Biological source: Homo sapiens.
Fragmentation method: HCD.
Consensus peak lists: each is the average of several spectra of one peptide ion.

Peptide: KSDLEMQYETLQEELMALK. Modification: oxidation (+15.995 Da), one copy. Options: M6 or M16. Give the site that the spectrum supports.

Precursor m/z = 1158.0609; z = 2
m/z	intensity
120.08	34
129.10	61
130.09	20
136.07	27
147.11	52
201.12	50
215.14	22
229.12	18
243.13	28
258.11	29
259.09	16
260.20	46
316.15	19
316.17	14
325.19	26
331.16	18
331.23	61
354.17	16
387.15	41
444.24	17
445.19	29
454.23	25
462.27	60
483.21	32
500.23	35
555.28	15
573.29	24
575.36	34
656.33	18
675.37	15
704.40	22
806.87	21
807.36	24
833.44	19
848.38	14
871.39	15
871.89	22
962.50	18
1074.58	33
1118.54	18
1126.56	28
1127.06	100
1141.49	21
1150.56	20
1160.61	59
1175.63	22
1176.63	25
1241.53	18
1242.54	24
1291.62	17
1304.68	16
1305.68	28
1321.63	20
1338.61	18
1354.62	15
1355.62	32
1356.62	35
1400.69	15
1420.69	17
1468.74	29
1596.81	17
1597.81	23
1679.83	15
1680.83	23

The fragment evidence, y4 at 462.27, y5 at 575.36 and y9 at 1074.58, agrees with M6 but not with M16. The modification resides on M6; written in full, KSDLEM(ox)QYETLQEELMALK.

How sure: high
Annotation: 129.10 = y1-18, 130.09 = y1-17, 136.07 = imm. Y, 147.11 = y1, 260.20 = y2, 316.15 = internal SDL, 316.17 = internal LMA, 331.16 = b3, 331.23 = y3, 387.15 = internal QEE, 444.24 = b4, 445.19 = internal SDLE, 462.27 = y4, 500.23 = internal LQEE, 555.28 = b5-18, 573.29 = b5, 575.36 = y5, 656.33 = b6-64, 704.40 = y6, 833.44 = y7, 848.38 = b7, 1074.58 = y9, 1175.63 = y10, 1176.63 = y10 isotope, 1241.53 = b10, 1242.54 = b10 isotope, 1304.68 = y11, 1354.62 = b11